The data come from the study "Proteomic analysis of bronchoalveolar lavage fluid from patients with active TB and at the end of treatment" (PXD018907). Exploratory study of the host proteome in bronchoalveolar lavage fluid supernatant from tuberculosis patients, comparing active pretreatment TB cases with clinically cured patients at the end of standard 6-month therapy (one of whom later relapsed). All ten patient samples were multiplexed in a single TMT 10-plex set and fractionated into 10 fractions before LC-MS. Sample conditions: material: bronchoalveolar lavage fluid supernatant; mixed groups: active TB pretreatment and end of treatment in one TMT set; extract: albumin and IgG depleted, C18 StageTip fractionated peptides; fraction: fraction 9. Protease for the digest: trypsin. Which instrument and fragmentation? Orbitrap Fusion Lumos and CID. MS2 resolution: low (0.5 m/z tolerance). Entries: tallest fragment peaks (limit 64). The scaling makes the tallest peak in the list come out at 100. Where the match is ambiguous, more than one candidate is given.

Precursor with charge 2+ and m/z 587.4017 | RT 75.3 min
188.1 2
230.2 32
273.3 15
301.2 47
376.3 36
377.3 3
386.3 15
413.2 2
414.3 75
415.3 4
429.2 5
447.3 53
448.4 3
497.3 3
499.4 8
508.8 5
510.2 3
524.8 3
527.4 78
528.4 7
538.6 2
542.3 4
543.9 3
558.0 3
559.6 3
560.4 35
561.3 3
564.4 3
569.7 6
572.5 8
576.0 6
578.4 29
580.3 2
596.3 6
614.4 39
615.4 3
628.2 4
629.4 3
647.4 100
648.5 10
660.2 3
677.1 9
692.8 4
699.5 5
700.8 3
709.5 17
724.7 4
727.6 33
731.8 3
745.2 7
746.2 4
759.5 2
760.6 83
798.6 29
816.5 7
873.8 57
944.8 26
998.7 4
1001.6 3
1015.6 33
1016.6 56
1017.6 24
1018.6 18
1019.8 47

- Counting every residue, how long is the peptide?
  7 residues.

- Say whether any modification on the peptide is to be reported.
  Yes, this peptide has a TMT 6/10/11-plex tag on the N-terminus and a TMT 6/10/11-plex tag on K7.

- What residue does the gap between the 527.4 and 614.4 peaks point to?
  Measured gap 87.0 versus residue mass 87.0: a match to serine (S).

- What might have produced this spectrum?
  {"[TMT6plex]-ALLSLAK[TMT6plex]": "near certain"}

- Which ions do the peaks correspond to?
  y1+ at 376.3, y2+ at 447.3, y3+ at 560.4, y4+ at 647.4, y5+ at 760.6, y6+ at 873.8, b1+ at 301.2, b2+ at 414.3, b3+ at 527.4, b4+ at 614.4, b5+ at 727.6, b6+ at 798.6, y3-H2O+ at 542.3, b4-H2O+ at 596.3, b5-H2O+ at 709.5, a1+ at 273.3, a2+ at 386.3, a3+ at 499.4, a5+ at 699.5, precursor-H2O++ at 578.4, y1+ iso1 at 377.3, b2+ iso1 at 415.3, y2+ iso1 at 448.4, b3+ iso1 at 528.4, y3+ iso1 at 561.3, b4+ iso1 at 615.4, y4+ iso1 at 648.5

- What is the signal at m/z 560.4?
  The ion at m/z 560.4 is y3+, corresponding to the last 3 residues (LAK), charge 1+.

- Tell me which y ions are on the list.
  y1, y2, y3, y4, y5 and y6.